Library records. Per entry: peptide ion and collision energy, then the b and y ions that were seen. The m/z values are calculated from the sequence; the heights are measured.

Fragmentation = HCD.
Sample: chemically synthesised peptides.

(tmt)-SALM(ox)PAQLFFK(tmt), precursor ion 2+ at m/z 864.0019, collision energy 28
317.202[14] [b1]
376.276[33] [y1]
388.239[29] [b2]
501.323[51] [b3]
523.344[33] [y2]
540.326[6] [y7++]
648.359[94] [b4]
670.413[30] [y3]
705.904[4] [y10++]
783.497[19] [y4]
816.449[11] [b6]
911.555[13] [y5]
944.507[9] [b7]
982.592[5] [y6]
1057.591[13] [b8]
1079.645[100] [y7]
1204.660[11] [b9]
1226.681[15] [y8]
1339.765[6] [y9]
1351.728[7] [b10]
1410.802[4] [y10]

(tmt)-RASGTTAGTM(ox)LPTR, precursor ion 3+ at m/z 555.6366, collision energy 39
175.119[65] [y1]
187.113[7] [y3++]
193.639[10] [b1++]
229.158[3] [b2++]
243.655[2] [y4++]
272.674[6] [b3++]
276.167[7] [y2]
301.185[9] [b4++]
317.173[3] [y5++]
351.708[18] [b5++]
367.697[3] [y6++]
373.219[100] [y3]
386.271[3] [b1]
402.232[62] [b6++]
431.726[2] [y8++]
437.751[58] [b7++]
466.262[62] [b8++]
486.303[51] [y4]
516.785[83] [b9++]
590.303[55] [b10++]
601.362[8] [b4]
633.339[18] [y5]
646.845[17] [b11++]
702.410[8] [b5]
734.387[8] [y6]
745.895[3] [b13++]
791.408[31] [y7]
803.457[10] [b6]
862.445[11] [y8]
874.494[6] [b7]
931.516[9] [b8]
963.493[3] [y9]
1032.564[4] [b9]

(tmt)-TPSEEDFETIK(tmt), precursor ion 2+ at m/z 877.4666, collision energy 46
331.218[99] [b1]
376.276[100] [y1]
428.271[1] [b2]
489.360[29] [y2]
515.303[11] [b3]
590.407[21] [y3]
644.345[13] [b4]
719.450[7] [y4]
773.388[6] [b5]
866.518[6] [y5]
888.415[29] [b6]
981.545[2] [y6]
1035.483[4] [b7]
1164.526[3] [b8]

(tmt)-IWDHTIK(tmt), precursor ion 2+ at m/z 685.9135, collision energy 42
343.254[82] [b1]
376.276[80] [y1]
489.360[39] [y2]
529.334[18] [b2]
590.407[27] [y3]
644.361[100] [b3]
727.466[16] [y4]
781.419[16] [b4]
882.467[4] [b5]

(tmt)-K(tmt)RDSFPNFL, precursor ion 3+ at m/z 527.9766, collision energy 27
279.170[16] [y2]
429.782[12] [b3++]
490.266[12] [y4]
546.832[15] [b5++]
595.358[1] [b6++]
652.380[100] [b7++]
725.914[33] [b8++]

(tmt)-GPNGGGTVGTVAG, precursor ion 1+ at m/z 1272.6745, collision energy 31
287.192[28] [b1]
384.244[6] [b2]
498.287[41] [b3]
555.309[33] [b4]
612.330[31] [b5]
669.352[27] [b6]
770.399[100] [b7]
869.468[94] [b8]
926.489[53] [b9]
986.490[20] [y12]
1027.537[94] [b10]
1126.605[78] [b11]
1197.642[53] [b12]

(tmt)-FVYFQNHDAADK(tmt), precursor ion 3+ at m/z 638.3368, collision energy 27
376.276[24] [y1]
377.239[2] [b1]
443.235[32] [y6++]
476.307[8] [b2]
491.303[20] [y2]
500.256[15] [y7++]
562.340[34] [y3]
583.303[24] [b7++]
640.817[100] [b8++]
676.335[42] [b9++]
711.854[16] [b10++]
719.352[4] [y10++]
748.404[54] [y5]
768.886[3] [y11++]
769.367[19] [b11++]
786.439[11] [b4]
885.463[5] [y6]
914.497[16] [b5]
1028.540[23] [b6]
1165.599[3] [b7]

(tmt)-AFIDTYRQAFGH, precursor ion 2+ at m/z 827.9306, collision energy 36
156.077[100] [y1]
213.098[39] [y2]
301.207[74] [b1]
360.167[16] [y3]
431.204[8] [y4]
448.276[42] [b2]
548.803[19] [b7++]
561.360[21] [b3]
612.832[7] [b8++]
648.351[6] [b9++]
676.387[79] [b4]
721.885[5] [b10++]
750.396[14] [b11++]
777.434[26] [b5]
878.427[9] [y7]
940.498[15] [b6]
979.474[55] [y8]
1094.501[13] [y9]
1207.585[26] [y10]
1354.654[11] [y11]

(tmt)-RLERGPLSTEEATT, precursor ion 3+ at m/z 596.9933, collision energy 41
120.066[46] [y1]
221.113[20] [y2]
386.271[7] [b1]
392.753[4] [b4++]
421.264[3] [b5++]
526.332[6] [b7++]
569.848[6] [b8++]
620.372[9] [b9++]
628.398[7] [b3]
684.893[74] [b10++]
749.415[100] [b11++]
784.499[2] [b4]
784.933[13] [b12++]